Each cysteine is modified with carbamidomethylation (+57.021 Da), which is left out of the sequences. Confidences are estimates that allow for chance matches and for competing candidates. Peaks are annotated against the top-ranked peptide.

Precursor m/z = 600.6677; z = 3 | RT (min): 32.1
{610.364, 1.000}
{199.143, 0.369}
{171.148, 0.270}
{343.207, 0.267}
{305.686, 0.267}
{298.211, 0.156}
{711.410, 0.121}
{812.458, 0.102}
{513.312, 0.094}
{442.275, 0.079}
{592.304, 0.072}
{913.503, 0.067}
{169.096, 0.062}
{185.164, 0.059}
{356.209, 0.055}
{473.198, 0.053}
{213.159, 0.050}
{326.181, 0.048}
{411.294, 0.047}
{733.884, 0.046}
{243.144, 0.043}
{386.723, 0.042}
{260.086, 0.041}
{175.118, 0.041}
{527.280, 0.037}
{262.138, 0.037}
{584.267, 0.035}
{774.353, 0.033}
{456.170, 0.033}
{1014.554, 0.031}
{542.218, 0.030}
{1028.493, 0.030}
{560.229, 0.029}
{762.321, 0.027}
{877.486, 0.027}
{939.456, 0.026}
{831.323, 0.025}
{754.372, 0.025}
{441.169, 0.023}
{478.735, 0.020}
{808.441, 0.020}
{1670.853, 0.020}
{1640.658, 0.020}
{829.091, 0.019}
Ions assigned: y1 +R (175.118); y3 +PA (343.207); y4 +V (442.275); y5 +A (513.312); y6 +P (610.364); y6(2+) (305.686); y7 +T (711.410); y7(2+) (356.209); y8 +T (812.458); y9 +T (913.503); y10 +T (1014.554); b2 +VV (199.143); b3 +V (298.211); b4 +L (411.294); y3-17 (326.181); a2 (171.148); PA internal (169.096); VL-28 internal (185.164); VL internal (213.159)
Proposed peptide: VVVLSSNSTTTTPAVPAR
P(correct): 0.99
Calculated monoisotopic mass: 1798.9789 Da | Precursor mass error: +1.3 ppm | Explained intensity: 80% | Observed mass: 1798.981 Da

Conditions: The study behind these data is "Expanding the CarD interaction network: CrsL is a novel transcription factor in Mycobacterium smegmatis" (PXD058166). The sample analysed here came from Mycolicibacterium smegmatis. Conditions of this sample: material: cells; genotype: CarD-FLAG; treatment: anhydrotetracycline induction; dose: 1 ng/mL anhydrotetracycline; time: stationary phase (24 h); medium: Middlebrook 7H9 with 0.2% glycerol and 0.05% Tween 80; extract: anti-FLAG immunoprecipitation eluate. Proteolytic enzyme: trypsin. Run on Orbitrap Fusion Lumos, fragmented with HCD.